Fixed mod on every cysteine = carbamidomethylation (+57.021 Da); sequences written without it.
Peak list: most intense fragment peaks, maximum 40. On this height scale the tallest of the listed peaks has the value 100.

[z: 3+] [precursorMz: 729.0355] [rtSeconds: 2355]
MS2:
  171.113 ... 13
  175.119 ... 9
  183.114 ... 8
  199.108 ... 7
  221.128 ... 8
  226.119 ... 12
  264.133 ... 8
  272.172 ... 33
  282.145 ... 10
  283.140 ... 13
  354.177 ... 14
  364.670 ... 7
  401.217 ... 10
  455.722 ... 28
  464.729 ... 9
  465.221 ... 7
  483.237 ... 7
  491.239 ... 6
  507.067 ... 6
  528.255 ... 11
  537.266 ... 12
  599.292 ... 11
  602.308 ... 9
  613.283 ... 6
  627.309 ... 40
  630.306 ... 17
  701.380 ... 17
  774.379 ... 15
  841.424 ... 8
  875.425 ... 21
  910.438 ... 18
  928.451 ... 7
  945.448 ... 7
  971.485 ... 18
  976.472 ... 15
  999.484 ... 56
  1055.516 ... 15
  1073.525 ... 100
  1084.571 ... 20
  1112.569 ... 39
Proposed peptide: RQNEAELSALPTTFPEEPR
How sure: confident
Calculated monoisotopic mass: 2184.0811 Da | Mass error: +1.6 ppm | Bond coverage: 14 of 18 | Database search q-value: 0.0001 | Source protein: Lipoprotein (MXAN_5296, Q1D1M6) | Position in protein: 128-146 | Observed mass: 2184.085 Da | Order taken from the database: R1-E4, P15-E16
Peak identities:
m/z 1073.525: y9
m/z 999.484: b9
m/z 627.309: y5
m/z 1112.569: b10
m/z 272.172: y2
m/z 455.722: b8-H2O 2+
m/z 875.425: y7
m/z 1084.571: a10
m/z 971.485: a9
m/z 910.438: b8-H2O
m/z 774.379: y6
m/z 1055.516: y9-H2O
m/z 976.472: y8
m/z 171.113: int. PT-CO
m/z 537.266: y9 2+
m/z 528.255: b4
m/z 599.292: b5
m/z 401.217: y3
m/z 175.119: y1
m/z 464.729: b8 2+
m/z 841.424: b7
m/z 199.108: int. PT
m/z 364.670: b6 2+
m/z 928.451: b8
m/z 491.239: b9-H2O 2+

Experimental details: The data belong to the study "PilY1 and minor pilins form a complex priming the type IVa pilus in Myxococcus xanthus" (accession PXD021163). The sample derives from Myxococcus xanthus DK 1622. Recorded for this sample: strain: DK1622 derivative. The peptides come from proteins digested with trypsin. The data come from Q Exactive.